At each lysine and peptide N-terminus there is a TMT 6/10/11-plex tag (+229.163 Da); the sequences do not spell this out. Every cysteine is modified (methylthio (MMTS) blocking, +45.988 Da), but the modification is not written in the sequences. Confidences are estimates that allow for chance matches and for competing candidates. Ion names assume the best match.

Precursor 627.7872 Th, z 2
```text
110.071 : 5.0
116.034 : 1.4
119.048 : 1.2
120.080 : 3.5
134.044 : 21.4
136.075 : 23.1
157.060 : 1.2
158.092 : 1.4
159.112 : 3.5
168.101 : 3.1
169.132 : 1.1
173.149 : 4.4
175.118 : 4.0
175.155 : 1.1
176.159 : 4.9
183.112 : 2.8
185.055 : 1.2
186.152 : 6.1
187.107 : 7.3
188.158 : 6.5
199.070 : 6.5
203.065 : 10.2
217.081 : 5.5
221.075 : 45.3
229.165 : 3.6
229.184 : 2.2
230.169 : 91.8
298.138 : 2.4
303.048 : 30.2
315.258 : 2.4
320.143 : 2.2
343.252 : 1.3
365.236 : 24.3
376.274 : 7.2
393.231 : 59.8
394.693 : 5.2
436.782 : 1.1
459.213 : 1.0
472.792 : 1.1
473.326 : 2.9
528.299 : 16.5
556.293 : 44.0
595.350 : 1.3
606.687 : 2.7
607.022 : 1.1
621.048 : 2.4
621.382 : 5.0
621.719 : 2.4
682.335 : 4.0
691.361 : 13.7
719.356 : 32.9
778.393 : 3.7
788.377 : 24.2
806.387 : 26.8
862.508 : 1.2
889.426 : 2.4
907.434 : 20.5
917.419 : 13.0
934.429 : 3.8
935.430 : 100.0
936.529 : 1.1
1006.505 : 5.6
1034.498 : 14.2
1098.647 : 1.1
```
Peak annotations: 134.04 (y1+), 221.08 (y2+), 320.14 (y3+), 393.23 (b1+), 556.29 (b2+), 719.36 (b3+), 806.39 (b4+), 935.43 (b5+), 1034.50 (b6+), 116.03 (y1-H2O+), 203.07 (y2-H2O+), 788.38 (b4-H2O+), 917.42 (b5-H2O+), 365.24 (a1+), 528.30 (a2+), 691.36 (a3+), 778.39 (a4+), 907.43 (a5+), 1006.51 (a6+), 159.11 (int(VS-CO)), 187.11 (int(VS)), 199.07 (int(SE-H2O)), 217.08 (int(SE)), 136.08 (Y immonium), 230.17 (intact tag)
Top hit: YYYSEVSD, probability 99%
Theoretical neutral mass: 1253.5655 Da; Error: -4.5 ppm; Cleavages seen: 7 of 7; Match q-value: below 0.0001; Measured neutral mass: 1253.560 Da

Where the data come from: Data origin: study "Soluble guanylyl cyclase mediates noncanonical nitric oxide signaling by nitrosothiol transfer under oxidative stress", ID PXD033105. Organisms in this study: Mus musculus and Rattus norvegicus. The enzyme used for digestion was trypsin. Mass spectrometer used: Q Exactive HF.